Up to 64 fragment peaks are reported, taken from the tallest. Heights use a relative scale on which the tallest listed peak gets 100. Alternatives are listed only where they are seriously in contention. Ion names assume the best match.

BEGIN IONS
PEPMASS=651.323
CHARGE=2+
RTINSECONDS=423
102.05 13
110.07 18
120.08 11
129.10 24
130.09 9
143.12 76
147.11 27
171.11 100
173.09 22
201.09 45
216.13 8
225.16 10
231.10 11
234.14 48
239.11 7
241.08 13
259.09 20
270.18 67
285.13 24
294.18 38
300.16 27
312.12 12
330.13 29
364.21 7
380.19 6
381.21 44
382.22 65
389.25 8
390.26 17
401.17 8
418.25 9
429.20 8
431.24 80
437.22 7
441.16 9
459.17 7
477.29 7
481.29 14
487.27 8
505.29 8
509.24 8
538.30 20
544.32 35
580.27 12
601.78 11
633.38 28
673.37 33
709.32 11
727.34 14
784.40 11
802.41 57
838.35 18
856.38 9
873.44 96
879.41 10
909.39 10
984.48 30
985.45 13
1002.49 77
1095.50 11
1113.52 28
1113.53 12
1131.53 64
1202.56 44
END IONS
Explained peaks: 102.05 [imm. E] | 110.07 [imm. H] | 120.08 [imm. F] | 129.10 [y1-H2O+] | 130.09 [y1-NH3+] | 143.12 [a2+] | 147.11 [y1+] | 171.11 [b2+] | 173.09 [AE-CO internal] | 201.09 [AE internal] | 231.10 [EE-CO internal] | 241.08 [EE-H2O internal] | 259.09 [EE internal] | 285.13 [HF internal] | 294.18 [y2+] | 300.16 [b3+] | 312.12 [AEE-H2O internal] | 330.13 [AEE internal] | 380.19 [EIH internal] | 401.17 [AEEA internal] | 429.20 [b4+] | 431.24 [y3+] | 437.22 [y7++] | 459.17 [EEAE internal] | 509.24 [EEIH internal] | 544.32 [y4+] | 601.78 [y10++] | 673.37 [y5+] | 784.40 [y6-H2O+] | 802.41 [y6+] | 873.44 [y7+] | 984.48 [y8-H2O+] | 985.45 [y8-NH3+] | 1002.49 [y8+] | 1113.52 [y9-H2O+] | 1131.53 [y9+] | 1202.56 [y10+]
Rank 1: VAEEAEEIHFK
Chance of being right: 60%
Could also be: VAEEAEELHFK (35%)
I/L variants: identical fragment masses.
Observed mass: 1300.631 Da

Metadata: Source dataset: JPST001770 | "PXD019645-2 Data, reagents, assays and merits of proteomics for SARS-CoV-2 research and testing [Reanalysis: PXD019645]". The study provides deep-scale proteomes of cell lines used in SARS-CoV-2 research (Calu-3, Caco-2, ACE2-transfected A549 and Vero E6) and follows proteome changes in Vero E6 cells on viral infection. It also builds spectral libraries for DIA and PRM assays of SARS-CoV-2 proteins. The peptides come from proteins digested with trypsin. Mass spectrometer used: Orbitrap Fusion Lumos.